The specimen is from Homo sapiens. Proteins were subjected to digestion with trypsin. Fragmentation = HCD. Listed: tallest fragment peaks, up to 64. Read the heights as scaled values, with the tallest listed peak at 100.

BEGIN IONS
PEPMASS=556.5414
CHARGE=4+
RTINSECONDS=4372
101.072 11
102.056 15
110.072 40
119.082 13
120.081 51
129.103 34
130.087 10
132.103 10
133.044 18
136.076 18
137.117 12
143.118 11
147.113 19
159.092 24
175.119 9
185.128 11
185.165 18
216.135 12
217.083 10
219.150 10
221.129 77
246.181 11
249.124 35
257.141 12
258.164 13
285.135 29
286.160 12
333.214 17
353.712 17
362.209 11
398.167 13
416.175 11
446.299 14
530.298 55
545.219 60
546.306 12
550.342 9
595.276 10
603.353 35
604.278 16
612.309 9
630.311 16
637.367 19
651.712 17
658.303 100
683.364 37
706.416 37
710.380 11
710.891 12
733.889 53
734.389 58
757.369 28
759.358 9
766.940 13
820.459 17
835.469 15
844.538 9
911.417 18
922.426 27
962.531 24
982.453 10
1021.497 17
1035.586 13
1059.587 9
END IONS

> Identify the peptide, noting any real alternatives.
HFMELVTC[Carbamidomethyl]GLSKNPYLSVK [0.99]

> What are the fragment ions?
| m/z | ion |
|---|---|
| 147.113 | y(1) |
| 246.181 | y(2) |
| 333.214 | y(3) |
| 446.299 | y(4) |
| 706.416 | y(6) |
| 353.712 | y(6)++ |
| 820.459 | y(7) |
| 1035.586 | y(9) |
| 603.353 | y(11)++ |
| 683.364 | y(12)++ |
| 733.889 | y(13)++ |
| 285.135 | b(2) |
| 416.175 | b(3) |
| 545.219 | b(4) |
| 658.303 | b(5) |
| 757.369 | b(6) |
| 129.103 | y(1)-H2O |
| 130.087 | y(1)-NH3 |
| 398.167 | b(3)-H2O |
| 257.141 | a(2) |
| 630.311 | a(5) |
| 216.135 | internal SK |
| 102.056 | imm. E |
| 110.072 | imm. H |
| 120.081 | imm. F |
| 133.044 | imm. C(cam) |
| 136.076 | imm. Y |
| 734.389 | y(13)++ isotope |

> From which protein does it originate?
Small ribosomal subunit protein mS31 (MRPS31, Q92665), residues 349 to 367.

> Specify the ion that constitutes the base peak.
Ion b(5) is the peak at m/z 658.303: the first 5 residues (HFMEL), charge 1+.

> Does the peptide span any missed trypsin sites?
1, namely after K12.